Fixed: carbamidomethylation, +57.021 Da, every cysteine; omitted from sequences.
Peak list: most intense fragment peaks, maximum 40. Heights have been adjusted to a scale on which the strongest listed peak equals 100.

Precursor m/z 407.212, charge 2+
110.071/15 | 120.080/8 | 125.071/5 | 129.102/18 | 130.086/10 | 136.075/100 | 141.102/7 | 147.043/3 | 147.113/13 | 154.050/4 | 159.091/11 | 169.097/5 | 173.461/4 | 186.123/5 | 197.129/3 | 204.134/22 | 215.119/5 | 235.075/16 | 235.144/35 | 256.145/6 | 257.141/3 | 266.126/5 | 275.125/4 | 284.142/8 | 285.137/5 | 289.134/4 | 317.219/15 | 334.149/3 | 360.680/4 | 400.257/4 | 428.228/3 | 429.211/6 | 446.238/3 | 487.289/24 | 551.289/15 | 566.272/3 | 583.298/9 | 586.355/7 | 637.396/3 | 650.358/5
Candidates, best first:
1) YVSM(+15.99)IGK (confidence 99%)
Formula: C36H60N8O11S; Monoisotopic mass: 812.4102 Da; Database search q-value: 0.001; Source protein: Lon protease (lon, Q8RHK0); Residues: 135-141; Neutral mass: 812.409 Da
Fragment ions:
129.10: y1-H2O
130.09: y1-NH3
136.08: imm. Y
147.11: y1
186.12: y2-H2O
204.13: y2
235.08: internal SM(+15.99)
235.14: a2
317.22: y3
400.26: y4-CH4SO
487.29: y5-CH4SO
551.29: y5
586.36: y6-CH4SO
650.36: y6

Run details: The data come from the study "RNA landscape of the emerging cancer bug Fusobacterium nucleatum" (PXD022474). Species of origin: Fusobacterium nucleatum subsp. nucleatum ATCC 23726. Sample details: strain: ATCC 23726. Protein cleavage by trypsin. Acquisition: HCD on Orbitrap Fusion.